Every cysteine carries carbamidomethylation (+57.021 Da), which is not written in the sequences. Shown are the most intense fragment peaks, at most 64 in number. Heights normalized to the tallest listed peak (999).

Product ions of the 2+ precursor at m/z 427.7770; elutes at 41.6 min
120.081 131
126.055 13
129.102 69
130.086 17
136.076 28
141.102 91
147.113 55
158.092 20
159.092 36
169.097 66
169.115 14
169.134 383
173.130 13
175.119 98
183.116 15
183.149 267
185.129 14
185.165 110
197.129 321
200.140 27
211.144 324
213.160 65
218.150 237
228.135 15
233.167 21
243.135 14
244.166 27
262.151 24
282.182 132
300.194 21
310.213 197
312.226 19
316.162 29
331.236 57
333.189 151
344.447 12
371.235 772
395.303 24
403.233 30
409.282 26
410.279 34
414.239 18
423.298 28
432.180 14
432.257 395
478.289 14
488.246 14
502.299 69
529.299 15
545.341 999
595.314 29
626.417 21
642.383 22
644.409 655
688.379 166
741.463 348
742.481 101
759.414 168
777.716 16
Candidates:
* LPVLVASR, probability 99%
Modified residues: none | Calculated monoisotopic mass: 853.5385 Da | Matched intensity: 74% | Bonds covered: 7 of 7 | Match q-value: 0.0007 | Organism: Mus musculus | Observed mass: 853.539 Da | Specificity: one end was not made by the enzyme
Fragment assignments:
120.081 131 unassigned
126.055 13 unassigned
129.102 69 unassigned
130.086 17 unassigned
136.076 28 unassigned
141.102 91 unassigned
147.113 55 unassigned
158.092 20 y1-NH3
159.092 36 unassigned
169.097 66 unassigned
169.115 14 unassigned
169.134 383 PV-CO internal
173.130 13 unassigned
175.119 98 y1
183.116 15 unassigned
183.149 267 a2
185.129 14 unassigned
185.165 110 VL-CO internal
197.129 321 PV internal
200.140 27 unassigned
211.144 324 b2
213.160 65 VL internal
218.150 237 unassigned
228.135 15 unassigned
233.167 21 unassigned
243.135 14 unassigned
244.166 27 unassigned
262.151 24 y2
282.182 132 unassigned
300.194 21 unassigned
310.213 197 b3
312.226 19 VLV internal
316.162 29 y3-NH3
331.236 57 unassigned
333.189 151 y3
344.447 12 unassigned
371.235 772 y7++
395.303 24 a4
403.233 30 unassigned
409.282 26 PVLV internal
410.279 34 unassigned
414.239 18 unassigned
423.298 28 b4
432.180 14 unassigned
432.257 395 y4
478.289 14 unassigned
488.246 14 unassigned
502.299 69 unassigned
529.299 15 unassigned
545.341 999 y5
595.314 29 unassigned
626.417 21 unassigned
642.383 22 unassigned
644.409 655 y6
688.379 166 unassigned
741.463 348 y7
742.481 101 unassigned
759.414 168 unassigned
777.716 16 unassigned

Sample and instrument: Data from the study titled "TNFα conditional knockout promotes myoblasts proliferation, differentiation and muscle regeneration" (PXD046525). The biological material was derived from Mus musculus. Experimental condition: material: primary myoblasts; genotype: floxed control (Tnf flox); time: 2 days differentiation; extract: cytoplasmic protein fraction. The digest was prepared with trypsin. Spectra from Orbitrap Exploris 480, fragmentation method HCD.